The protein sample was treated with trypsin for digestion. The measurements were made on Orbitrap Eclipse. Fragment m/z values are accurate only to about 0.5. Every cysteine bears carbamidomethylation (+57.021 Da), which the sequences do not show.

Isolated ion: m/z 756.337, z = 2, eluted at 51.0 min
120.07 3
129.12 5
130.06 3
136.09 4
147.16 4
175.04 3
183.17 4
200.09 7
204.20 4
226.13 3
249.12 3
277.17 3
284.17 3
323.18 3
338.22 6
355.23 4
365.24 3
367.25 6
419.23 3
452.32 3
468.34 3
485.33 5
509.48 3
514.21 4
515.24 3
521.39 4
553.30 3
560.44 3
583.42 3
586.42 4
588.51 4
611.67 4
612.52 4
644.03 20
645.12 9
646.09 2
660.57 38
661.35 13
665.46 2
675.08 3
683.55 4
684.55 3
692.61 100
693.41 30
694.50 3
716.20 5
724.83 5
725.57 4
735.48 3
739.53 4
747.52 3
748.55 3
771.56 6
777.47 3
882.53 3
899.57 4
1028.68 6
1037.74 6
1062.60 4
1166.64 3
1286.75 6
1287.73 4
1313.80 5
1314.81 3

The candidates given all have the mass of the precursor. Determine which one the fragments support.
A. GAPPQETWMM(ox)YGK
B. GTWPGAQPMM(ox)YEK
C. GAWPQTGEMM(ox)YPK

A, that is, GAPPQETWMM(ox)YGK. For the b and y ions, the match counts are 11 for A, 2 for B and 3 for C.

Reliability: 95%
What each peak is:
136.09  Y immonium
147.16  y_1
204.20  y_2
226.13  b_3
323.18  b_4
367.25  y_3
514.21  y_4
644.03  y_10(2+)
692.61  y_11(2+)
747.52  precursor-18(2+)